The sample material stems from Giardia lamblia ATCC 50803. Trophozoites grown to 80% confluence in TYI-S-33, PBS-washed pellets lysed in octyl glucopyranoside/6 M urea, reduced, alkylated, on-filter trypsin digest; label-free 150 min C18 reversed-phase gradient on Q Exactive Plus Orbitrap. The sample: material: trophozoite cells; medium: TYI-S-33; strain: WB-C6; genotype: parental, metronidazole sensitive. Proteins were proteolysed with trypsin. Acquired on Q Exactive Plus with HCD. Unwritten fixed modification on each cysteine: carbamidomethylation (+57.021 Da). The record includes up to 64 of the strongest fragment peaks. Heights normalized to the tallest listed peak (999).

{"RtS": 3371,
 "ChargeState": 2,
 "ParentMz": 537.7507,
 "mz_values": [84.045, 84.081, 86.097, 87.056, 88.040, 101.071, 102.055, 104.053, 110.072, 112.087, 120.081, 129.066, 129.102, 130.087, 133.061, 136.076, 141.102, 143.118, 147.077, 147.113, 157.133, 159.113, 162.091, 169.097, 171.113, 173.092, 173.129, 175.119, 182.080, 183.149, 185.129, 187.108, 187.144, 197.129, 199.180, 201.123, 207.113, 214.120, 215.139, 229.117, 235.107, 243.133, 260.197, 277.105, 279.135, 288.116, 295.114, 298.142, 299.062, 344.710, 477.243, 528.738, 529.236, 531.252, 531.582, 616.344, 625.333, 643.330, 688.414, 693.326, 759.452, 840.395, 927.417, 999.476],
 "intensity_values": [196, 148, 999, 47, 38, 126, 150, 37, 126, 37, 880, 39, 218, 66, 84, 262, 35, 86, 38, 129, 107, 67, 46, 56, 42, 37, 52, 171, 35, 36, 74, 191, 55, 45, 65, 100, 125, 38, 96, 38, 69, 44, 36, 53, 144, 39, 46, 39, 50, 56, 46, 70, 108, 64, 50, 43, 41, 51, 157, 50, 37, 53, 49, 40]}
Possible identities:
* FSFNATMEK (0.99)
Monoisotopic mass: 1073.4852 Da; Protein match: Transglutaminase/protease (GL50803_0016817, A8BDW4); Organism: Giardia intestinalis; Order not fixed by the main ion series: N4-E8
Ions assigned: 147.113 [y1+]; 693.326 [y6+]; 840.395 [y7+]; 927.417 [y8+]; 235.107 [b2+]; 129.102 [y1-H2O+]; 130.087 [y1-NH3+]; 207.113 [a2+]; 528.738 [p-H2O++]; 529.236 [p-NH3++]; 84.045 [Imm-E-H2O]; 84.081 [Imm-K-NH3]; 87.056 [Imm-N]; 102.055 [Imm-E]; 104.053 [Imm-M]; 120.081 [Imm-F]